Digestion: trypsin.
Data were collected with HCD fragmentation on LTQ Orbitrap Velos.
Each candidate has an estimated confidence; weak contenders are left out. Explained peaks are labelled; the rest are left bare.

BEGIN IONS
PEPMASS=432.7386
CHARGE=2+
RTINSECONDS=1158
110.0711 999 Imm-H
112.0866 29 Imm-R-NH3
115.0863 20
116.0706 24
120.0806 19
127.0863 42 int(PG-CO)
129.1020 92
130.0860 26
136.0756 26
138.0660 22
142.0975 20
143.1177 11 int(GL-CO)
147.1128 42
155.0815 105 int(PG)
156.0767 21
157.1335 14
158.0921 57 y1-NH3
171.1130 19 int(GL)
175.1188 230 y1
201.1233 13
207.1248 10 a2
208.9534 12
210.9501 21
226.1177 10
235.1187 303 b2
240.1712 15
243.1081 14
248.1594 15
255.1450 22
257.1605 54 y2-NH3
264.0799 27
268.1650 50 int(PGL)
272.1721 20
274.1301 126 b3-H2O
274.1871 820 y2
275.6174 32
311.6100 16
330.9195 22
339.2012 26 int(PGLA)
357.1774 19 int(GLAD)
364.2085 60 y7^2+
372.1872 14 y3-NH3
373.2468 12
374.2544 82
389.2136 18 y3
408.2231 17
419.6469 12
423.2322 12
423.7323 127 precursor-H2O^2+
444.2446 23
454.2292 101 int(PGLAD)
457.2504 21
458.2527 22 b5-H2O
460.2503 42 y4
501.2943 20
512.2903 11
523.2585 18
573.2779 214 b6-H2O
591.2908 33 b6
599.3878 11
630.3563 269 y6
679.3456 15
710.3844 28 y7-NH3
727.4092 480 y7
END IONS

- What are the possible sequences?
  HPGLADVR, probability 99%